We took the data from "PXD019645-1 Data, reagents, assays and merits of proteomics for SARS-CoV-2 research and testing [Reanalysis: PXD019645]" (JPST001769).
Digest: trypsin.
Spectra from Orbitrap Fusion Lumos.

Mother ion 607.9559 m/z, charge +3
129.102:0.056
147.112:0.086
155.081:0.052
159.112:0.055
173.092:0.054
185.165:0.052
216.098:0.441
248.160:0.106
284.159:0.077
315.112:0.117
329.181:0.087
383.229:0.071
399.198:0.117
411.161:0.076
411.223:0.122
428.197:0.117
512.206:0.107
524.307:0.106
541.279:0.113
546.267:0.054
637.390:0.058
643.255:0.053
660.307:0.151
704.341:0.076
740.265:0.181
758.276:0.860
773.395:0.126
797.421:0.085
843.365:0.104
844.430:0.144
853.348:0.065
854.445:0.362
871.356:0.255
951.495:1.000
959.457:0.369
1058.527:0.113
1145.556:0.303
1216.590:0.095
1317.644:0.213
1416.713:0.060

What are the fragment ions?
mz,ion
147.112,y1
248.160,y2
411.223,y3
524.307,y4
637.390,y5
797.421,y6
854.445,y7
951.495,y8
411.161,b4
512.206,b5
643.255,b6
758.276,b7
871.356,b8
129.102,y1-H2O
740.265,b7-H2O
853.348,b8-H2O
843.365,a8
155.081,int. PG
315.112,int. PGC[Carbamidomethyl]
428.197,int. IPGC[Carbamidomethyl]
541.279,int. PGC[Carbamidomethyl]LL
704.341,int. PGC[Carbamidomethyl]LLY

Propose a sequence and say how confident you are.
1) TGDHTMDIPGC[Carbamidomethyl]LLYTK 0.99

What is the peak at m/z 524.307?
It is y4 at m/z 524.307: the last 4 residues (LYTK), charge 1+.

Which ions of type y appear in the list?
y1, y2, y3, y4, y5, y6, y7 and y8.

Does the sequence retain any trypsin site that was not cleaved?
No.

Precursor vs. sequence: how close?
The error is +1.2 ppm relative to the theoretical m/z of 607.9552.